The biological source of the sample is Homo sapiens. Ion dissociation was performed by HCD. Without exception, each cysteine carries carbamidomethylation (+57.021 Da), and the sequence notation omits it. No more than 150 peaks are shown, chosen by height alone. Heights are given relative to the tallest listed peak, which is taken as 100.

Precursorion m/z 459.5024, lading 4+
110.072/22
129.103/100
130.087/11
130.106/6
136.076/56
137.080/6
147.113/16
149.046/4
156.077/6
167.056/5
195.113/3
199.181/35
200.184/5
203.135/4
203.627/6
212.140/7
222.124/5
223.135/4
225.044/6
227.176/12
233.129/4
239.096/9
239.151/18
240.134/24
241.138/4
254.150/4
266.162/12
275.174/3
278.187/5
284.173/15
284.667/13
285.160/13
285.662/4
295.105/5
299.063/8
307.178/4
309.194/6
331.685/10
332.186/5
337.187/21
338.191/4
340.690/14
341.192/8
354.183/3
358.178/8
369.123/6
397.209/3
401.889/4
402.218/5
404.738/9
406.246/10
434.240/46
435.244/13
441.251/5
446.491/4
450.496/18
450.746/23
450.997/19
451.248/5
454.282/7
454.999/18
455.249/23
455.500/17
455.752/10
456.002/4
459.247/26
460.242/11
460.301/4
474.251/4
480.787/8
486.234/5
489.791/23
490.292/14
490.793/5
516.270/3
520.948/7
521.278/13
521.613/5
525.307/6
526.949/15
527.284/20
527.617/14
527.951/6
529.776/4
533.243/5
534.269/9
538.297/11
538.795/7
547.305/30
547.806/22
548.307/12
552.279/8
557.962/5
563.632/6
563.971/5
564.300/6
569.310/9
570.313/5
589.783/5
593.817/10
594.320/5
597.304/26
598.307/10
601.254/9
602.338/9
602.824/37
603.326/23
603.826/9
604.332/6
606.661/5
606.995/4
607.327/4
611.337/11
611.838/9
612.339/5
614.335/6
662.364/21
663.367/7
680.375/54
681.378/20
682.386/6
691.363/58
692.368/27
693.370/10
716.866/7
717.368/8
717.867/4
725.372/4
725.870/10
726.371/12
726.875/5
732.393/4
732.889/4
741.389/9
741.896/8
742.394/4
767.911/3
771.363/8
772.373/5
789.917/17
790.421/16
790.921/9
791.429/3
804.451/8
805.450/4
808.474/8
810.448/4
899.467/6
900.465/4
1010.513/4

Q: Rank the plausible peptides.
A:
1. QKPPYQDGLKPEGIHK: 99%

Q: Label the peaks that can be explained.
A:
147.113  y1
284.173  y2
454.282  y4
195.113  y5^3
680.375  y6
340.690  y6^2
808.474  y7
404.738  y7^2
489.791  y9^2
547.305  y10^2
611.337  y11^2
741.389  y13^2
789.917  y14^2
526.949  y14^3
614.335  b5
691.363  b12^2
563.632  b15^3
129.103  y1-H2O
130.087  y1-NH3
266.162  y2-H2O
662.364  y6-H2O
331.685  y6-H2O^2
480.787  y9-H2O^2
538.297  y10-H2O^2
602.338  y11-H2O^2
602.824  y11-NH3^2
732.393  y13-H2O^2
732.889  y13-NH3^2
239.151  b2-H2O
240.134  b2-NH3
337.187  b3-NH3
434.240  b4-NH3
597.304  b5-NH3
725.372  b6-NH3
569.310  b10-H2O^2
767.911  b14-NH3^2
454.999  prec-H2O^4
455.249  prec-NH3^4
612.339  prec^3
358.178  internal PPY
397.209  internal PEGI
486.234  internal PPYQ
534.269  internal PEGIH
110.072  Imm-H
136.076  Imm-Y
130.106  y1-H2O iso1
137.080  Imm-Y iso1
241.138  b2-NH3 iso1
332.186  y6-H2O^2 iso1
338.191  b3-NH3 iso1
341.192  y6^2 iso1
435.244  b4-NH3 iso1
455.500  prec-NH3^4 iso1
455.752  prec-NH3^4 iso2
456.002  prec-NH3^4 iso3
490.292  y9^2 iso1
490.793  y9^2 iso2
527.284  y14^3 iso1
527.617  y14^3 iso2
527.951  y14^3 iso3
538.795  y10-H2O^2 iso1
547.806  y10^2 iso1
548.307  y10^2 iso2
563.971  b15^3 iso1
564.300  b15^3 iso2
598.307  b5-NH3 iso1
603.326  y11-NH3^2 iso1
603.826  y11-NH3^2 iso2
604.332  y11-NH3^2 iso3
611.838  y11^2 iso1
663.367  y6-H2O iso1
681.378  y6 iso1
682.386  y6 iso2
741.896  y13^2 iso1
742.394  y13^2 iso2
790.421  y14^2 iso1
790.921  y14^2 iso2
791.429  y14^2 iso3

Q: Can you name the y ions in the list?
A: y1, y2, y4, y5, y6, y7, y9, y10, y11, y13 and y14.

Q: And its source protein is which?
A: Calreticulin-3 (CALR3, Q96L12), residues 257 to 272.

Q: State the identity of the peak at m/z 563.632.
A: At m/z 563.632: b15^3, corresponding to the first 15 residues (QKPPYQDGLKPEGIH), charge 3+.